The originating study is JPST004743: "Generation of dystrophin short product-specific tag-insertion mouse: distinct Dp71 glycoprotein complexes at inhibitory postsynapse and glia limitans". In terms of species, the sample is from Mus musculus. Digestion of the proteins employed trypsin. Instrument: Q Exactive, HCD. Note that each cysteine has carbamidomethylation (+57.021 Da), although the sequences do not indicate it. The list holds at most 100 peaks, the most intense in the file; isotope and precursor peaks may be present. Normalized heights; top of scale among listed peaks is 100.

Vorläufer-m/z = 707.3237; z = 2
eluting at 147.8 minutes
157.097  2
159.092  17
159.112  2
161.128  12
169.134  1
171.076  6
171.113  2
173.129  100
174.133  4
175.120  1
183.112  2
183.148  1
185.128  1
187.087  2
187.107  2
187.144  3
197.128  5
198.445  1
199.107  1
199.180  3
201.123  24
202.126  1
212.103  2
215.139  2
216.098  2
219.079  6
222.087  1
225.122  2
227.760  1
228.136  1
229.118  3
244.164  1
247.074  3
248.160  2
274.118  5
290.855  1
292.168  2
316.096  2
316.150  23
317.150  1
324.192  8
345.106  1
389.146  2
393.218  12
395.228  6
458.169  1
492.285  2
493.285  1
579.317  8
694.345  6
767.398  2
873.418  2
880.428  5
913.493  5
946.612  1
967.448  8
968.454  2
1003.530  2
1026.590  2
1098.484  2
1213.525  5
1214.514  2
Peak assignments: nothing assigned
Leading candidate: unidentified
Neutral mass: 1412.633 Da